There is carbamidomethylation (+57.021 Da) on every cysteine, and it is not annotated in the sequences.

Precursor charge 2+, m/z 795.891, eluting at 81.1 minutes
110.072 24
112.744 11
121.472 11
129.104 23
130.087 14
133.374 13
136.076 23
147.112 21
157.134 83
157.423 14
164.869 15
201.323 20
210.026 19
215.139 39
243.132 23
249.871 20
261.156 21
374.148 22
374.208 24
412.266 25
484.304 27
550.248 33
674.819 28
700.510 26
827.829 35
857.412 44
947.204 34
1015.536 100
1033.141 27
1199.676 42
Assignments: {"147.112": "y1", "261.156": "y2", "550.248": "y5", "857.412": "y8", "674.819": "y12(2+)", "243.132": "b2", "129.104": "y1-H2O", "130.087": "y1-NH3", "215.139": "a2", "110.072": "imm(H)", "136.076": "imm(Y)"}
Leading candidate: IEYTNLGHLSDSNK
ID confidence: high
Runners-up: none
Calculated mass: 1589.7686 Da
Matched intensity: 34%
Cleavages seen: 5 of 13
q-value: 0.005
Observed mass: 1589.767 Da

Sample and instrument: Sample details: organism: Helicobacter pylori. Proteolytic enzyme: trypsin.